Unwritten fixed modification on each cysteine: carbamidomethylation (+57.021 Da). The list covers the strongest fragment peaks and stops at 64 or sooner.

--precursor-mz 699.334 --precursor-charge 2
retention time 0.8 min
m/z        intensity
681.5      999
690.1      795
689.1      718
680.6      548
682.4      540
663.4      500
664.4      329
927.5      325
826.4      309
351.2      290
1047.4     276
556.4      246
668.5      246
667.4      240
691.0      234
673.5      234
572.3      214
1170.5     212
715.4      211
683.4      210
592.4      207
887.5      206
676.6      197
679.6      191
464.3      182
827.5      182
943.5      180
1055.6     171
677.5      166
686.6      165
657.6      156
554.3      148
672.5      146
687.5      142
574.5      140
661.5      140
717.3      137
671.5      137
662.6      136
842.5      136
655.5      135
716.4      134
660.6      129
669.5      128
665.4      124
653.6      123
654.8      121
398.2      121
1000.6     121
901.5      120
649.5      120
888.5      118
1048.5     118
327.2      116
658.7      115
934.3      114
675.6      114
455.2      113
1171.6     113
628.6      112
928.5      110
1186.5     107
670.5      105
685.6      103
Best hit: [Acetyl]-NADQTYAQIGFK
Probability correct: 0.85
Other candidates: none of these 0.15
Mods: acetylation on the N-terminus
Monoisotopic mass: 1396.6623 Da
Intensity explained: 32%
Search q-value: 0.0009
Neutral mass: 1396.653 Da
Order taken from the database: N1-A2, G10-K12
Interpreted peaks: 351.2: y3, 464.3: y4, 554.3: b5-H2O, 572.3: b5, 592.4: y5, 663.4: y6, 690.1: prec-H2O(2+), 717.3: b6-H2O, 826.4: y7, 827.5: y7 iso1, 927.5: y8, 928.5: y8 iso1, 934.3: b8, 1047.4: b9, 1048.5: b9 iso1, 1055.6: y9, 1170.5: y10, 1171.6: y10 iso1

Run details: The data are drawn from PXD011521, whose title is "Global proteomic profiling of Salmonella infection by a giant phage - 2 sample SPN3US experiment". Cells pelleted and boiled in SDS buffer; SDS-PAGE with six gel slices per lane; TCEP reduction, iodoacetamide alkylation, trypsin digestion; label-free HPLC-ESI-MS/MS on an LTQ Orbitrap Velos Pro. Protease: trypsin. Instrument of acquisition: LTQ Orbitrap Velos. Expect fragment mass errors of up to 0.5 m/z.